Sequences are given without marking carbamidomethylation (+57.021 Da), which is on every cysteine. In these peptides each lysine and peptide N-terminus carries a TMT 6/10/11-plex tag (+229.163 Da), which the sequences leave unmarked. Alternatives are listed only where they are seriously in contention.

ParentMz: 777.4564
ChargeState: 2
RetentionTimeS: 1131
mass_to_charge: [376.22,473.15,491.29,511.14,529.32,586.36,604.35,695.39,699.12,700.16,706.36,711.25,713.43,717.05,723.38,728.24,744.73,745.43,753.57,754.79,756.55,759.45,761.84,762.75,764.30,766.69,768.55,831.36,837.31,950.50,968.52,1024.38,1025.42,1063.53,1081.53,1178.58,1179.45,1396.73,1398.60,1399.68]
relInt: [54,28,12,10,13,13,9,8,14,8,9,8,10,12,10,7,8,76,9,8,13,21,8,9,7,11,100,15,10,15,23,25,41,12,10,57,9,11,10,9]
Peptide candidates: {"NELHNLLDK": "99%"}
Error: +0.2 ppm
Matched intensity: 53%
Bond coverage: 7 of 8
Fragment matches:
  376.22 y(1)
  473.15 b(2)
  491.29 y(2)
  586.36 b(3) or y(3)-H2O
  604.35 y(3)
  695.39 a(4)
  706.36 b(4)-NH3
  723.38 b(4)
  768.55 precursor-H2O(2+)
  831.36 y(5)
  837.31 b(5)
  950.50 b(6)
  968.52 y(6)
  1063.53 b(7)
  1081.53 y(7)
  1178.58 b(8)
  1179.45 b(8) 13C

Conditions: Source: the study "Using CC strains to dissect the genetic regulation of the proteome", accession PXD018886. This one is from Mus musculus. Sample details: material: liver; strain: Collaborative Cross inbred strains (mixed); mixed: 10 Collaborative Cross mice of both sexes plus pooled reference channel. Digestion of the proteins employed trypsin. Precursors were fragmented using CID; instrument: Orbitrap Fusion Lumos. Low-resolution MS/MS; allow 0.5 m/z on fragment masses.